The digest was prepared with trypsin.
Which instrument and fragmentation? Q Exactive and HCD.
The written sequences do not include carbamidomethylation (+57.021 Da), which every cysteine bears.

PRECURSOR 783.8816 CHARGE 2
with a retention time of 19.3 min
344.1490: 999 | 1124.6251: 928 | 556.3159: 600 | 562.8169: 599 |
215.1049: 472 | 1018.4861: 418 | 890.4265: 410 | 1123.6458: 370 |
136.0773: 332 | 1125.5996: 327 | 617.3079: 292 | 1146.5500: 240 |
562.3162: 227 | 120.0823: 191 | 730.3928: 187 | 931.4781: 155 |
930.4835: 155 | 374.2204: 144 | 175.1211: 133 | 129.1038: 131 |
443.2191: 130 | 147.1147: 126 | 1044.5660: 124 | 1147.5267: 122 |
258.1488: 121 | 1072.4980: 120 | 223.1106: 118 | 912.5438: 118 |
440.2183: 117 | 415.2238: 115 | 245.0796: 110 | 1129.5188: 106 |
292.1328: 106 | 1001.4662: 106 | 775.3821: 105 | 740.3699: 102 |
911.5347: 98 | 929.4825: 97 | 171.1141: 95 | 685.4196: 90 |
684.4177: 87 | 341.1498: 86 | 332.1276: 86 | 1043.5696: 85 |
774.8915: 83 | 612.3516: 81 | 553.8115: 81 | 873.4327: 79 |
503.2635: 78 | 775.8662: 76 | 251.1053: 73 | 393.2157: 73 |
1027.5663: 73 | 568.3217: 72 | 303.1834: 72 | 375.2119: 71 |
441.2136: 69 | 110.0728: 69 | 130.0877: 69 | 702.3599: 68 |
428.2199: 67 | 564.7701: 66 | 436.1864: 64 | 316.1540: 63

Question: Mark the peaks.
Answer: {"175.12": "y1", "303.18": "y2", "374.22": "y3", "503.26": "y4", "617.31": "y5", "730.39": "y6", "890.43": "y7", "1018.49": "y8", "1146.55": "y9", "171.11": "b2", "258.15": "b3", "1001.47": "y8-NH3", "1129.52": "y9-NH3", "564.77": "y9-H2O²⁺", "428.22": "int(INEA)", "436.19": "int(GSYQ)", "136.08": "imm(Y)"}

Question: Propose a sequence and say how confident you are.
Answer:
* IGSYQQCINEAQR, 99%

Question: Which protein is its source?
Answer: Coatomer subunit epsilon (COPE, O14579), residues 28 to 40.

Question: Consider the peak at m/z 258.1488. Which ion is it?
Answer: m/z 258.1488 = b3; the first 3 residues (IGS), charge 1+.

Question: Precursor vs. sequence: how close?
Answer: The theoretical value, m/z 783.8701, yields a relative error of +14.7 ppm.